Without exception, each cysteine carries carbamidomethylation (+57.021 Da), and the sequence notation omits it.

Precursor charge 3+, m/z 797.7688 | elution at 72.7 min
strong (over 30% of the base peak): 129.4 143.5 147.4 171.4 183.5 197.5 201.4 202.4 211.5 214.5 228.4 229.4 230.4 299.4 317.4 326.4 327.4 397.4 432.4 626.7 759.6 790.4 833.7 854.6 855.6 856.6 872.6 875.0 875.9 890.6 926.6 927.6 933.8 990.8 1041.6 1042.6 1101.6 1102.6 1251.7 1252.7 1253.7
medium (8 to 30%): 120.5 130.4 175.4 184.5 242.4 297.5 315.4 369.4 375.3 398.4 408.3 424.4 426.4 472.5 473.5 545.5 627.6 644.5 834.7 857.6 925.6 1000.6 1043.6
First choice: AVQLNSLSGFCLTKLDVLDGLK
Probability correct: 99%
Alternatives: none
Molecular formula: C106H179N27O33S
Calculated mass: 2390.2879 Da
Share of listed intensity explained: 30%
Cleavages seen: 13 of 21
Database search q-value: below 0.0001
Protein: Adenylosuccinate synthetase (purA, P0A7D6)
Position in protein: 319-340
Fragment matches: Imm-F 120.5 | a2 143.5 | y1 147.4 | b2 171.4 | y2-H2O 242.4 | b3 or y3-H2O 299.4 | y3 317.4 | y4 432.4 | y5 545.5 | y6 644.5 | y7 759.6 | y14++ 790.4 | y15++ 833.7 | y8 872.6 | y17++ 933.8 | y18++ 990.8 | y9 or b10-NH3 1000.6 | y10 1101.6

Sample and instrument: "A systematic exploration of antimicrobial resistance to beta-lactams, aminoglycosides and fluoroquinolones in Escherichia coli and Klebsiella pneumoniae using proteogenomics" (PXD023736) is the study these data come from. The sample was sourced from Escherichia coli. Sample conditions: material: cell pellet; medium: Mueller-Hinton II broth; time: overnight culture. Protein cleavage by trypsin. MS/MS on Orbitrap Fusion Lumos, fragmentation by HCD. Fragment m/z values are accurate only to about 0.5.